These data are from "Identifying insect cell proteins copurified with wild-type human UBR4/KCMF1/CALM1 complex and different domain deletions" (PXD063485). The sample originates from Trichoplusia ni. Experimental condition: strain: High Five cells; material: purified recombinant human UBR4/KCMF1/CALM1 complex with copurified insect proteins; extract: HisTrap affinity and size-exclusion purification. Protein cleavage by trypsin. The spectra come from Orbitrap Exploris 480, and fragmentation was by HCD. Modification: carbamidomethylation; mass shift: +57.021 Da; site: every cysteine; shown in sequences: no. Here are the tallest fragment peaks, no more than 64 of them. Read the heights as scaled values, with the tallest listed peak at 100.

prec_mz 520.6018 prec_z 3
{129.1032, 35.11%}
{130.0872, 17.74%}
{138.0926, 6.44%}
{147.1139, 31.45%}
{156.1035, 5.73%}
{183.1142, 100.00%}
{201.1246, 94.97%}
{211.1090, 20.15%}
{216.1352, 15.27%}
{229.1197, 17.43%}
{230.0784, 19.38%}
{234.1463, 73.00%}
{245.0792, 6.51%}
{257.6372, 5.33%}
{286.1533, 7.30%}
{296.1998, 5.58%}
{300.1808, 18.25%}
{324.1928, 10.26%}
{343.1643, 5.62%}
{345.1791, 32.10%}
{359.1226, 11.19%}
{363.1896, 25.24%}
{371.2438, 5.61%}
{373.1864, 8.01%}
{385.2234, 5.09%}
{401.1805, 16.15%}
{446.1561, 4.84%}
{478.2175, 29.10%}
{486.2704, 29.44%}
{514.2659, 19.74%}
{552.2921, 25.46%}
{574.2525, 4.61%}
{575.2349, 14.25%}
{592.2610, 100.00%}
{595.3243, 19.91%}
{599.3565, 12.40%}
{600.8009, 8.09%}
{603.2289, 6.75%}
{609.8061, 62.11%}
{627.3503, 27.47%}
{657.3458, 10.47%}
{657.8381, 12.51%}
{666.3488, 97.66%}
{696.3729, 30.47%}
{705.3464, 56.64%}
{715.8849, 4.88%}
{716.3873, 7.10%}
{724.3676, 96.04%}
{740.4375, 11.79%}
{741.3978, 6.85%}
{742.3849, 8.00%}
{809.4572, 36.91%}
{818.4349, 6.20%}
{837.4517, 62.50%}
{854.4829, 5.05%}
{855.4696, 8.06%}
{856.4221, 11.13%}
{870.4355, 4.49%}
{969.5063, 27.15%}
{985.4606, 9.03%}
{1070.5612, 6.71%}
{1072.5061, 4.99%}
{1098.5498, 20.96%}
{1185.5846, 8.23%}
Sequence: EVIDREIINDESK
Assignment confidence: 99%
Modifications: none
Chemical formula: C65H110N18O26
Mass error: -0.2 ppm
Organism: Trichoplusia ni
Fragment matches:
  592.2610 y_5
  666.3488 y_11²⁺
  724.3676 b_6-H2O
  201.1246 a_2
  234.1463 y_2
  837.4517 b_7-H2O
  609.8061 y_10²⁺
  705.3464 y_6
  129.1032 y_1-H2O
  345.1791 y_3-H2O
  147.1139 y_1
  478.2175 y_4
  552.2921 y_9²⁺
  363.1896 y_3
  211.1090 b_2-H2O
  595.3243 b_5-H2O
  514.2659 internal IDRE
  230.0784 internal ND
  130.0872 y_1-NH3
  229.1197 b_2
  401.1805 internal DRE
  216.1352 y_2-H2O
  575.2349 y_5-NH3
  657.8381 y_11-NH3²⁺
  359.1226 internal NDE
  657.3458 y_11-H2O²⁺
  324.1928 b_3-H2O
  600.8009 y_10-H2O²⁺
  855.4696 b_7
  742.3849 b_6
  286.1533 internal RE
  716.3873 y_12²⁺ isotope
  245.0792 internal DE
  818.4349 y_7
  343.1643 internal IND
  385.2234 internal IDR
  715.8849 y_12²⁺
  446.1561 internal NDES
  574.2525 y_5-H2O